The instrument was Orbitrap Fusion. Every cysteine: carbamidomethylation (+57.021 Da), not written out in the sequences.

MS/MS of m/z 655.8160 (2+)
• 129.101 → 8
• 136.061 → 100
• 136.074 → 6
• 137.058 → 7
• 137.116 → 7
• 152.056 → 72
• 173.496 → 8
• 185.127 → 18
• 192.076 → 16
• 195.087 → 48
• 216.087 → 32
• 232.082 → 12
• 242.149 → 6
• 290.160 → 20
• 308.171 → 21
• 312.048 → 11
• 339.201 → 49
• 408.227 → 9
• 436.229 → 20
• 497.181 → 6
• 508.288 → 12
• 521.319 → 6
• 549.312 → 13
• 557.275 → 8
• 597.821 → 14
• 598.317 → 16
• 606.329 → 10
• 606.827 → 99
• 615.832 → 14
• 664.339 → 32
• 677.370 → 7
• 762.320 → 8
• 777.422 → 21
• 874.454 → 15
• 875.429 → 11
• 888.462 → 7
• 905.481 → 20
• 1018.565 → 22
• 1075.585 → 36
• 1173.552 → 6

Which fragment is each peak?
y1 = 185.127, y2 = 242.149, y3 = 339.201, y7 = 762.320, y11 = 1173.552, b2 = 195.087, b3 = 308.171, b4 = 436.229, b5 = 549.312, b6 = 606.329, b7 = 677.370, y4-H3PO4 = 408.227, y7-H3PO4 = 664.339, y8-H3PO4 = 777.422, y9-H3PO4 = 905.481, y10-H3PO4 = 1018.565, y11-H3PO4 = 1075.585, b3-H2O = 290.160, b9-H3PO4 = 874.454, a5 = 521.319, precursor-H3PO4^2 = 606.827

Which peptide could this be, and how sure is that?
1. HGLQLGAQS(ph)PGR(+10), high

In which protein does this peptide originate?
Zinc finger protein 687 (ZNF687, Q8N1G0), residues 1049 to 1060.

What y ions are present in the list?
y1, y2, y3, y7 and y11.

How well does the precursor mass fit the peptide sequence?
Error +0.5 ppm vs. calculated m/z 655.8157.

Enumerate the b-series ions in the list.
b2, b3, b4, b5, b6 and b7.